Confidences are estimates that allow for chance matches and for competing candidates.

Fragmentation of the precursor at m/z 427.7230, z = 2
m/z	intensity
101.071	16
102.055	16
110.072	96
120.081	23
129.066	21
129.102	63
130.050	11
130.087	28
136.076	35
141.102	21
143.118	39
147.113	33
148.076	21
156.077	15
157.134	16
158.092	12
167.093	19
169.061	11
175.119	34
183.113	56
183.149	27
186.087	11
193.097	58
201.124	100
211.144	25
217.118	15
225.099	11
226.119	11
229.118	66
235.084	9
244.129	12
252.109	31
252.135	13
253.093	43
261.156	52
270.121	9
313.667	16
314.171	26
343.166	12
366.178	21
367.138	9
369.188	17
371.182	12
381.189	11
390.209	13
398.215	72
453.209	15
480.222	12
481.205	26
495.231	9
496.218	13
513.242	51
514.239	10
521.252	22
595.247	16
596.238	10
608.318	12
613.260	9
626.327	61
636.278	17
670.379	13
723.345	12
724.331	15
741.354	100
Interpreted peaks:
imm(H) 110.07
y1-H2O 129.10
y1-NH3 130.09
y1 147.11
a2 201.12
DH-CO internal 225.10
b2 229.12
y2-NH3 244.13
HN internal 252.11
DH internal 253.09
y2 261.16
y5++ 313.67
IDH internal 366.18
DHN internal 367.14
y6++ 371.18
y3-NH3 381.19
y3 398.22
IDHN internal 480.22
DIDH internal 481.21
y4-H2O 495.23
y4-NH3 496.22
y4 513.24
y5-H2O 608.32
y5 626.33
y6-H2O 723.35
y6-NH3 724.33
y6 741.35
Sequences that fit:
  LDIDHNK - 99%
PTMs: none | Chemical formula: C36H59N11O13 | Theoretical neutral mass: 853.4294 Da | Mass error: +2.4 ppm | Intensity explained: 58% | Cleavages seen: 6 of 6 | Source protein: Filaggrin (FLG, P20930) | Protein's organism: Homo sapiens | Residues whose order the peaks leave open: none

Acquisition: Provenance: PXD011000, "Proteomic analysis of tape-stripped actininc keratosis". Taxon: Homo sapiens. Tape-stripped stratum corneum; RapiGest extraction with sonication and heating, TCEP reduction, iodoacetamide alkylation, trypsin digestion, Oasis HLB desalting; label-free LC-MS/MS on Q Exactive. The protease here was trypsin. Data were collected with HCD fragmentation on Q Exactive.